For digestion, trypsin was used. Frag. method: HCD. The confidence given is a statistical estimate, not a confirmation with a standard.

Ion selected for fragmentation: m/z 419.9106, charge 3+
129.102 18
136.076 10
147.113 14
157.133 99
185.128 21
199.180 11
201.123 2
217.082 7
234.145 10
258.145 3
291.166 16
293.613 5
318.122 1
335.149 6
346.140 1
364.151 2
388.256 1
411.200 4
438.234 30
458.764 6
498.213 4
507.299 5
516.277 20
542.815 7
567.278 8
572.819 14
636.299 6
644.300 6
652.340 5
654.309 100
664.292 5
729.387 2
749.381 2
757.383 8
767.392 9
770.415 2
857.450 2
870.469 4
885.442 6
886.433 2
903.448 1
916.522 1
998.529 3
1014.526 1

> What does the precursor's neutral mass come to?
Evaluating 3 × (m/z − 1.00728) gives 1256.710 Da.

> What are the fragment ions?
129.10 y1-H2O, 147.11 y1, 199.18 a2, 258.15 y2-NH3, 388.26 y3, 458.76 y8^2, 516.28 y9^2, 572.82 y10^2, 870.47 b8, 916.52 y8, 1014.53 y9-NH3

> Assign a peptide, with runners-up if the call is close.
IIDSVRGELQK
Confidence: 0.99

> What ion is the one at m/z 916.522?
m/z 916.522 = y8; the last 8 residues (SVRGELQK), charge 1+.

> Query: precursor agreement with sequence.
Compared with the calculated m/z (419.9102), the error amounts to +0.9 ppm.

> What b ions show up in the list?
b8.

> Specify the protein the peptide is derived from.
Cytoplasmic dynein 1 heavy chain 1 (DYNC1H1, Q14204), residues 2287 to 2297.